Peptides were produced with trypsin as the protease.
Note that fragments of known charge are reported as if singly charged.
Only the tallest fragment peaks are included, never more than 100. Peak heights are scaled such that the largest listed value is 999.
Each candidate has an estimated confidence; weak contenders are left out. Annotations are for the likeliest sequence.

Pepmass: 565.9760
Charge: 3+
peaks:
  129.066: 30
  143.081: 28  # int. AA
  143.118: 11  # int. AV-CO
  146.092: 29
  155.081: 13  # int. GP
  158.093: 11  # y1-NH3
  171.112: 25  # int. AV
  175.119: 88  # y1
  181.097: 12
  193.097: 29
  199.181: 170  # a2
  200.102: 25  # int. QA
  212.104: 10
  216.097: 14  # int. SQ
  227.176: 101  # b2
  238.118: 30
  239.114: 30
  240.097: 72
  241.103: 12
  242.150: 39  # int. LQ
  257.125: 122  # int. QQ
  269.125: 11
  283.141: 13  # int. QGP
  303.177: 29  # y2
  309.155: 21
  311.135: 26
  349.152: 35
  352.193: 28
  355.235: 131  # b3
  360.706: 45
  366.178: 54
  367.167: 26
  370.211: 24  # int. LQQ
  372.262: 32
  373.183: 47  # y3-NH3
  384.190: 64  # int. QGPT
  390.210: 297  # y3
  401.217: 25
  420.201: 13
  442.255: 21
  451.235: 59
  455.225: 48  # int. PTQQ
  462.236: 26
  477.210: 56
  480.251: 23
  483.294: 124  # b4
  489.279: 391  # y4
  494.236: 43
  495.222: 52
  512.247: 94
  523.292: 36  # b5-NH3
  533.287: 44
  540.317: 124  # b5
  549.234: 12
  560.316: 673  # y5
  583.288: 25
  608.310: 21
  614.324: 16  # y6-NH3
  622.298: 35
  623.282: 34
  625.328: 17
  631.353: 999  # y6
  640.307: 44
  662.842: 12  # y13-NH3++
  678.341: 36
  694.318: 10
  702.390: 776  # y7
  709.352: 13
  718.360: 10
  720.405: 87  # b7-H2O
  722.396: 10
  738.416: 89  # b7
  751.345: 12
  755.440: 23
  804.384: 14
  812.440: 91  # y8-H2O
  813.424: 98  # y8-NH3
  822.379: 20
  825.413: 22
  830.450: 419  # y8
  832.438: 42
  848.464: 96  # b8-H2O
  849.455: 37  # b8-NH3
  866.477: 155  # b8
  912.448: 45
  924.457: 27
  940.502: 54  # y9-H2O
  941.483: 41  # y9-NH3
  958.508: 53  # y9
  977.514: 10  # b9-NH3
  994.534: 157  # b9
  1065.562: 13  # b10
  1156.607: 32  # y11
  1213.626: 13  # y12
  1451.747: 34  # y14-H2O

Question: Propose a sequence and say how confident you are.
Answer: LLQQGPTQQAAAVSQR
How sure: 0.99
Alternative assignments: nothing close

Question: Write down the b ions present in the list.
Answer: b2, b3, b4, b5, b7, b8, b9 and b10.

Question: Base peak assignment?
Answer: m/z: 631.353 | Ion: y6 | Description: the last 6 residues (AAVSQR), charge 1+